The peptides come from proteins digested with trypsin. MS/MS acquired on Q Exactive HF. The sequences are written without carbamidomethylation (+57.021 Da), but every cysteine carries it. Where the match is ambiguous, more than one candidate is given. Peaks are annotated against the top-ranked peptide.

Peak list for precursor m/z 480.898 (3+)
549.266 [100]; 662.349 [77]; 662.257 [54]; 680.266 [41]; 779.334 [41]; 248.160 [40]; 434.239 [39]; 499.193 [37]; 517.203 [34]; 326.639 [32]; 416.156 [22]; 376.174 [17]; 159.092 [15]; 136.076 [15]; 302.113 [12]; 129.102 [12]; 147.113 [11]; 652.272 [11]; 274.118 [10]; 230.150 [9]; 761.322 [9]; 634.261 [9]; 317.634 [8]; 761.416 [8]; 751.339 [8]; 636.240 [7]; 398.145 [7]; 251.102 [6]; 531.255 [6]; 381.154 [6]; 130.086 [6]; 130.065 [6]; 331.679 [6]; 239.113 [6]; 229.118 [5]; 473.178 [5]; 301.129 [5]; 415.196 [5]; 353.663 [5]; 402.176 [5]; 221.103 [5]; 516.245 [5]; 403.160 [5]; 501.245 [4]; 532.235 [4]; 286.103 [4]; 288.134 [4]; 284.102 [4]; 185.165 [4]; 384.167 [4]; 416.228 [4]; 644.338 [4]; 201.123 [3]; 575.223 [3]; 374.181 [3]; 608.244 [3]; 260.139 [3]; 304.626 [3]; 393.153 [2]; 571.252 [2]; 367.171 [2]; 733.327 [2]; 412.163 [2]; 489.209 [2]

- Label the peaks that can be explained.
  129.102: y1-H2O+, 130.086: y1-NH3+, 136.076: Y immonium, 147.113: y1+, 159.092: W immonium, 201.123: internal ID-CO, 221.103: internal HT-H2O, 229.118: internal ID, 230.150: y2-H2O+, 239.113: internal HT, 248.160: y2+, 251.102: a2+, 260.139: internal WT-CO, 274.118: internal DW-CO, 288.134: internal WT, 301.129: internal YH, 302.113: internal DW, 331.679: y5++, 384.167: internal YHT-H2O, 398.145: b3-H2O+, 402.176: internal YHT, 403.160: internal DWT, 415.196: internal IDW, 416.156: b3+, 416.228: y3-H2O+, 434.239: y3+, 489.209: a4+, 499.193: b4-H2O+, 501.245: internal HTYV, 516.245: internal IDWT, 517.203: b4+, 531.255: y4-H2O+, 532.235: y4-NH3+, 549.266: y4+, 644.338: y5-H2O+, 652.272: a5+, 662.257: b5-H2O+, 662.349: y5+, 680.266: b5+, 751.339: a6+, 761.322: b6-H2O+, 761.416: y6+, 779.334: b6+

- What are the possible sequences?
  {"DYHTYVIDWTK": "high"}